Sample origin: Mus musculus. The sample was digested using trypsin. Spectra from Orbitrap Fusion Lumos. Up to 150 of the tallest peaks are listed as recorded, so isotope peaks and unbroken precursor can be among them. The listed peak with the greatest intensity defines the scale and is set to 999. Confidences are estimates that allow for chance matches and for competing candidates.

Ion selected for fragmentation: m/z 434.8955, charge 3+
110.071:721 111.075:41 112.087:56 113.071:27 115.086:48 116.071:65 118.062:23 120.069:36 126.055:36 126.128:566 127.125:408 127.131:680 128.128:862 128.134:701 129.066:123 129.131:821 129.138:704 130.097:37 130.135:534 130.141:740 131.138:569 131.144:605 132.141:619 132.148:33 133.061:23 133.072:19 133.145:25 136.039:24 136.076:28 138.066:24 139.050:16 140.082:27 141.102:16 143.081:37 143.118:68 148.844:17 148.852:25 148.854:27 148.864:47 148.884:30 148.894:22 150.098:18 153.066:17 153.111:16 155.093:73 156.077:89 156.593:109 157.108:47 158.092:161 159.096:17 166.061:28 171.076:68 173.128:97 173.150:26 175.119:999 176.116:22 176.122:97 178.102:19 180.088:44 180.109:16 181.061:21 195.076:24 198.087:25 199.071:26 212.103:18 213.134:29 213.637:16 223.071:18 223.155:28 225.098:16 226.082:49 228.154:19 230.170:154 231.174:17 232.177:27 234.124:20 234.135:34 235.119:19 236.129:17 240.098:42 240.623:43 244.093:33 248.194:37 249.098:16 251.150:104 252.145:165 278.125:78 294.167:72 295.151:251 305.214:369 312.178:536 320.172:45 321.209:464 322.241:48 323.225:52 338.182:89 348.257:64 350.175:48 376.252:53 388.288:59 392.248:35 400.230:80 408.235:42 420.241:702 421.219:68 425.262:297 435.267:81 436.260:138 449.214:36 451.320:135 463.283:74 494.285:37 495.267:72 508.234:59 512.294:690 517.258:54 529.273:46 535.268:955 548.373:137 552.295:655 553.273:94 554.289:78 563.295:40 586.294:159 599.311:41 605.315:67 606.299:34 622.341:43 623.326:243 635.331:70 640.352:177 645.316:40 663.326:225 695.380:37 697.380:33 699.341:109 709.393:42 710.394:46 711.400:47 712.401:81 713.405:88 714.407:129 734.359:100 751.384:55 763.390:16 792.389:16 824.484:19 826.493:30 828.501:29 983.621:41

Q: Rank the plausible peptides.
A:
* [+304.2071]-DDQQSLHR (0.99)

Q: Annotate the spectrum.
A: 175.12 y1, 312.18 y2, 156.59 y2^2+, 425.26 y3, 213.13 y3^2+, 512.29 y4, 640.35 y5, 420.24 b1, 535.27 b2, 663.33 b3, 157.11 y1-18, 158.09 y1-17, 294.17 y2-18, 295.15 y2-17, 408.24 y3-17, 494.29 y4-18, 495.27 y4-17, 622.34 y5-18, 623.33 y5-17, 751.38 y6-17, 517.26 b2-18, 645.32 b3-18, 392.25 a1, 635.33 a3, 223.16 int(LH-28), 244.09 int(DQ), 251.15 int(LH), 320.17 int(SLH-18), 338.18 int(SLH), 110.07 immonium H, 112.09 immonium R-17, 305.21 tag ion, 126.13 reporter, 127.13 reporter, 127.13 reporter, 128.13 reporter, 128.13 reporter, 129.13 reporter, 129.14 reporter, 130.14 reporter, 130.14 reporter, 131.14 reporter, 131.14 reporter, 132.14 reporter, 132.15 reporter, 133.15 reporter, 111.08 immonium H iso1, 159.10 y1-17 iso1, 176.12 y1 iso1, 213.64 y3^2+ iso1

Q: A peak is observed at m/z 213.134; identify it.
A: The signal at m/z 213.134 is annotated y3^2+: the last 3 residues (LHR), charge 2+.

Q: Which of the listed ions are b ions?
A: b1, b2 and b3.